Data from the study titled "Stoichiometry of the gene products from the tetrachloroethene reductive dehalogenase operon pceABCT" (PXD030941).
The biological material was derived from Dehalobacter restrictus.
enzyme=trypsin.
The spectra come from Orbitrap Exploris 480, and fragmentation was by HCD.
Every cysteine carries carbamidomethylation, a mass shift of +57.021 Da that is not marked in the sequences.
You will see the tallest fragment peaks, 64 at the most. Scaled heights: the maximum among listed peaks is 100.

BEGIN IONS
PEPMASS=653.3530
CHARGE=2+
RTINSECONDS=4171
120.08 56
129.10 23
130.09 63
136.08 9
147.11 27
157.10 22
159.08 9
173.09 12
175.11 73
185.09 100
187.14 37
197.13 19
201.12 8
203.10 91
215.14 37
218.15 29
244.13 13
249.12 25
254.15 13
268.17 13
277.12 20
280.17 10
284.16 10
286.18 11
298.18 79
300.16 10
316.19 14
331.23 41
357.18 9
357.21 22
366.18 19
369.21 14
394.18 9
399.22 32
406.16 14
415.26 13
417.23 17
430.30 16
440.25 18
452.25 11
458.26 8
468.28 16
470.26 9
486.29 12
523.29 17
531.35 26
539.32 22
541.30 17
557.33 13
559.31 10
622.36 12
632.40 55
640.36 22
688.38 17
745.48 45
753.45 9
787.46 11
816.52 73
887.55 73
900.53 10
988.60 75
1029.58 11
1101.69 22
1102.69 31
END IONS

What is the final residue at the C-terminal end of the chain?
K, that is, lysine.

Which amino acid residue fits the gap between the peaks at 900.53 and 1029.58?
A residue mass of 129.04, that of glutamate (E), matches the observed gap of 129.05.

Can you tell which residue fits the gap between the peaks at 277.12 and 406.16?
The gap amounts to 129.04; the matching residue is glutamate (E) at residue mass 129.04.

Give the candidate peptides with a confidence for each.
FEELVADLIEK (0.99)

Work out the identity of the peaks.
120.08 -> imm. F, 129.10 -> y1-H2O, 130.09 -> y1-NH3, 147.11 -> y1, 249.12 -> a2, 277.12 -> b2, 406.16 -> b3, 688.38 -> y6, 787.46 -> y7, 900.53 -> y8, 1029.58 -> y9